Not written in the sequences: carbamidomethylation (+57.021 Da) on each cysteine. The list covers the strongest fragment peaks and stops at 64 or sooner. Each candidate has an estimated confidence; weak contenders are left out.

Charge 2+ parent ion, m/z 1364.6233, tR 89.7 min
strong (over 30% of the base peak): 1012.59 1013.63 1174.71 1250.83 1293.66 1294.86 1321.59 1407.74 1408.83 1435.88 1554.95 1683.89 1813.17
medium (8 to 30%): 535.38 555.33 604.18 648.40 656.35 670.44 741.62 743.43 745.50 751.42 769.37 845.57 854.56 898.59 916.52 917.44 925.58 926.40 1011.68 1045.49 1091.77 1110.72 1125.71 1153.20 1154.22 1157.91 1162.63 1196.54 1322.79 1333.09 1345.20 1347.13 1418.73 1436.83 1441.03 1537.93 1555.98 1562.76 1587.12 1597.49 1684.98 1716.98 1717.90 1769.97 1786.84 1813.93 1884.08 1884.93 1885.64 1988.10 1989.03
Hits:
  YLEEFYAEEFNPALSALADMGGYK, near certain, 99%
Chemical formula: C126H178N26O40S | Protein: Uncharacterized protein (Tb11.02.5370, Q384R8) | Residues: 183-206 | Observed mass: 2727.232 Da
Marked peaks: 535.38 -> b4, 555.33 -> y5, 670.44 -> y6, 741.62 -> y7, 845.57 -> b6, 854.56 -> y8, 898.59 -> b7-H2O, 916.52 -> b7, 925.58 -> y9, 926.40 -> y9 iso1, 1012.59 -> y10, 1013.63 -> y10 iso1, 1045.49 -> b8, 1125.71 -> y11, 1174.71 -> b9, 1196.54 -> y12, 1293.66 -> y13, 1321.59 -> b10, 1322.79 -> b10 iso1, 1407.74 -> y14, 1408.83 -> y14 iso1, 1418.73 -> b11-NH3, 1435.88 -> b11, 1436.83 -> b11 iso1, 1537.93 -> y15-NH3, 1554.95 -> y15, 1555.98 -> y15 iso1, 1683.89 -> y16, 1684.98 -> y16 iso1, 1716.98 -> b14, 1717.90 -> b14 iso1, 1786.84 -> b15-NH3, 1813.17 -> y17, 1884.08 -> y18, 1884.93 -> y18 iso1, 1988.10 -> b17, 1989.03 -> b17 iso1

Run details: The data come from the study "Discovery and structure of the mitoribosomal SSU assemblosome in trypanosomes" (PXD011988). Sampled organism(s): Trypanosoma brucei brucei TREU927. Sample conditions: strain: TREU927; material: affinity-purified mitoribosomal small subunit assembly intermediate. Proteins were cut into peptides with trypsin. Recorded on LTQ Orbitrap Elite. The fragment scans are low resolution (about ±0.5 m/z).